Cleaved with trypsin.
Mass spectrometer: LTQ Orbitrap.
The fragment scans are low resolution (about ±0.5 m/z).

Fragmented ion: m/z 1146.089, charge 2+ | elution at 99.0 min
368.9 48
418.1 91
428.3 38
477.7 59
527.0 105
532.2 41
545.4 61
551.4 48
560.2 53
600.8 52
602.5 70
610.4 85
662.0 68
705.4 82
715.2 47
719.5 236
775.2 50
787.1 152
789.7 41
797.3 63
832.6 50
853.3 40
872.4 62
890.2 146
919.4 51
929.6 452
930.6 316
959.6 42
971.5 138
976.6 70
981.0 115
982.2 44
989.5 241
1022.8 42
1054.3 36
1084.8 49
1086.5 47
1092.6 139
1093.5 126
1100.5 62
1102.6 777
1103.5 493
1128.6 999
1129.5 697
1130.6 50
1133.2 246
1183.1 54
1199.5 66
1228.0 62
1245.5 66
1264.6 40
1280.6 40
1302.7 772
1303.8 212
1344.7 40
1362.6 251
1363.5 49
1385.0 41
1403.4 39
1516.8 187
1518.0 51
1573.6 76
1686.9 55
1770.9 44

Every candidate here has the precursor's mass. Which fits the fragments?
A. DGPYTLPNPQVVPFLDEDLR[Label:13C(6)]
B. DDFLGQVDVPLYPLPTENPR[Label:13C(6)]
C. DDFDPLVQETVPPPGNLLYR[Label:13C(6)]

(B)

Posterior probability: 0.99
Matched peaks: 719.5 = y6, 832.6 = y7, 872.4 = b8-H2O, 929.6 = y8, 930.6 = y8 iso1, 971.5 = b9-H2O, 989.5 = b9, 1086.5 = b10, 1092.6 = y9, 1199.5 = b11, 1302.7 = y11, 1303.8 = y11 iso1, 1344.7 = b12-H2O, 1362.6 = b12, 1363.5 = b12 iso1, 1516.8 = y13, 1770.9 = b16